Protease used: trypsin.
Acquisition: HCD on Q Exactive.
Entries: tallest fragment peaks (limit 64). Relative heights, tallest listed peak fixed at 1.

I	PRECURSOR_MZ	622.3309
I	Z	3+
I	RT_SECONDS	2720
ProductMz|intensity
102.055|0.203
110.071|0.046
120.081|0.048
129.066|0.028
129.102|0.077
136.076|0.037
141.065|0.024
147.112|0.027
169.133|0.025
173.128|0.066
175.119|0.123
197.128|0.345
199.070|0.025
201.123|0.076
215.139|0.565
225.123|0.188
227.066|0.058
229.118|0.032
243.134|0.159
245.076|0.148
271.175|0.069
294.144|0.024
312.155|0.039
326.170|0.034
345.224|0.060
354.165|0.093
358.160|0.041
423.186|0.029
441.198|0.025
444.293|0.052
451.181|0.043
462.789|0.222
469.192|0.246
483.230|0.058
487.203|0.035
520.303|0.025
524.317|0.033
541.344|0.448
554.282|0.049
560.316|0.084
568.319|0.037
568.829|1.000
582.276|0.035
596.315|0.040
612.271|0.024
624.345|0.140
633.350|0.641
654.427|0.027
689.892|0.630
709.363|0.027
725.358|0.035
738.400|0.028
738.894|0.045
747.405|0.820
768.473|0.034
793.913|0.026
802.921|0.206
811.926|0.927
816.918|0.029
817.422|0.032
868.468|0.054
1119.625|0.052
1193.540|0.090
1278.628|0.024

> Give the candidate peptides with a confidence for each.
  ELEDIEPDRNLPVGLR - 0.99

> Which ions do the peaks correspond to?
102.06,a_1
169.13,PV-28 internal
175.12,y_1
197.13,PV internal
201.12,DI-28 internal
215.14,a_2
225.12,b_2-18
227.07,ED-18 internal
229.12,DI internal
243.13,b_2
245.08,ED internal
271.18,y_5^2
345.22,y_3
354.17,b_3-18
358.16,LED internal
444.29,y_4
462.79,y_8^2
469.19,b_4-18
483.23,PDRN internal
487.20,b_4
520.30,y_9^2
524.32,y_5-17
541.34,y_5
560.32,y_10-17^2
568.83,y_10^2
582.28,b_5-18
596.32,PDRNL internal
624.35,y_11-18^2
633.35,y_11^2
654.43,y_6
689.89,y_12^2
738.40,y_13-18^2
738.89,y_13-17^2
747.41,y_13^2
768.47,y_7
802.92,y_14-18^2
811.93,y_14^2
868.47,y_15^2
1119.63,y_10-17
1193.54,b_10-18